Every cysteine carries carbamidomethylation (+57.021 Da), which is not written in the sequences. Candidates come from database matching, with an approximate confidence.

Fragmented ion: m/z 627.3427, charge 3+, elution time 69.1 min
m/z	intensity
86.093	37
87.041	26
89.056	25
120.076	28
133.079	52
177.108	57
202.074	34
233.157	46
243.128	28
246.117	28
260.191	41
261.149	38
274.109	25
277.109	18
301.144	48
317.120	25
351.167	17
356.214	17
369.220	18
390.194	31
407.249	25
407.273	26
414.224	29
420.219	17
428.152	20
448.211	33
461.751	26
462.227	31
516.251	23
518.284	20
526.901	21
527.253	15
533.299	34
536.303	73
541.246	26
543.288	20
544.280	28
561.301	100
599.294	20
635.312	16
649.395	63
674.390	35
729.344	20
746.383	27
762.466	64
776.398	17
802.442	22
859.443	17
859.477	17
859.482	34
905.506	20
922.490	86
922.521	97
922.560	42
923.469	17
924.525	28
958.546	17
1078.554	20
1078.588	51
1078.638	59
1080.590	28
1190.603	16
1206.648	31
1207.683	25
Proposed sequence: LFSNVIQGVCILEFLK (very high)
Theoretical neutral mass: 1879.0277 Da; Mass error: -11.4 ppm; Intensity explained: 34%; Neutral mass: 1879.006 Da
Identified fragments:
86.093	37	?
87.041	26	?
89.056	25	?
120.076	28	?
133.079	52	?
177.108	57	?
202.074	34	?
233.157	46	?
243.128	28	?
246.117	28	?
260.191	41	?
261.149	38	?
274.109	25	?
277.109	18	?
301.144	48	?
317.120	25	?
351.167	17	?
356.214	17	internal ILE
369.220	18	?
390.194	31	?
407.249	25	?
407.273	26	y3
414.224	29	?
420.219	17	?
428.152	20	?
448.211	33	?
461.751	26	y7^2
462.227	31	b4
516.251	23	?
518.284	20	?
526.901	21	?
527.253	15	?
533.299	34	?
536.303	73	y4
541.246	26	?
543.288	20	b5-18
544.280	28	b5-17
561.301	100	b5
599.294	20	?
635.312	16	?
649.395	63	y5
674.390	35	b6
729.344	20	?
746.383	27	?
762.466	64	y6
776.398	17	?
802.442	22	b7
859.443	17	?
859.477	17	b8
859.482	34	?
905.506	20	?
922.490	86	?
922.521	97	y7
922.560	42	?
923.469	17	?
924.525	28	?
958.546	17	b9
1078.554	20	?
1078.588	51	y9
1078.638	59	?
1080.590	28	?
1190.603	16	?
1206.648	31	y10
1207.683	25	?

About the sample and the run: Recorded for this sample: organism: Helicobacter pylori. Proteins were subjected to digestion with trypsin.